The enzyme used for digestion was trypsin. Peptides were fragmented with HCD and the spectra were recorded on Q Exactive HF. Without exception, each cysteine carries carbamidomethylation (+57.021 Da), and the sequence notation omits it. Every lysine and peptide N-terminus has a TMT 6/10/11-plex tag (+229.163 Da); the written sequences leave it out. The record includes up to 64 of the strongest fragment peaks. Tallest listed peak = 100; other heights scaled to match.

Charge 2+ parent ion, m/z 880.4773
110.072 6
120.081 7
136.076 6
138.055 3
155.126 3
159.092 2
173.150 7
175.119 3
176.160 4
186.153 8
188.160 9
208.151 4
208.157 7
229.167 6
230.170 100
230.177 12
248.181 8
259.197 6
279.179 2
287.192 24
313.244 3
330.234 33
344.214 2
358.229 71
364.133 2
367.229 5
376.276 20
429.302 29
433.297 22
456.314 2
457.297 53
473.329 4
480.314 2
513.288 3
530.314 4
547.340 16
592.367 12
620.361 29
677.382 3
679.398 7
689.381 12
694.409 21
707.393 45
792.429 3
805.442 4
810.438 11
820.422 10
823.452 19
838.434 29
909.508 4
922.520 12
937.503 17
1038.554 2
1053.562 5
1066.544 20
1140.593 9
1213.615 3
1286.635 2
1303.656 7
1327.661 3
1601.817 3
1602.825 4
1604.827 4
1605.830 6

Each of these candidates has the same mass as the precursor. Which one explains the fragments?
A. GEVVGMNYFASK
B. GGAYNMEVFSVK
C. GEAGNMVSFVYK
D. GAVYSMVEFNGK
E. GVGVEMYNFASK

D

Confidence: near certain, 99%
Interpreted peaks: 120.081 imm(F), 136.076 imm(Y), 230.170 tag ion, 259.197 a1, 287.192 b1, 330.234 a2, 358.229 b2, 376.276 y1, 429.302 a3, 433.297 y2, 457.297 b3, 530.314 y3-17, 547.340 y3, 592.367 a4, 620.361 b4, 677.382 y4-17, 679.398 a5, 689.381 b5-18, 694.409 y4, 707.393 b5, 805.442 y5-18, 810.438 a6, 820.422 b6-18, 823.452 y5, 838.434 b6, 909.508 a7, 922.520 y6, 937.503 b7, 1038.554 a8, 1053.562 y7, 1066.544 b8, 1140.593 y8, 1213.615 b9, 1286.635 y9-17, 1303.656 y9, 1327.661 b10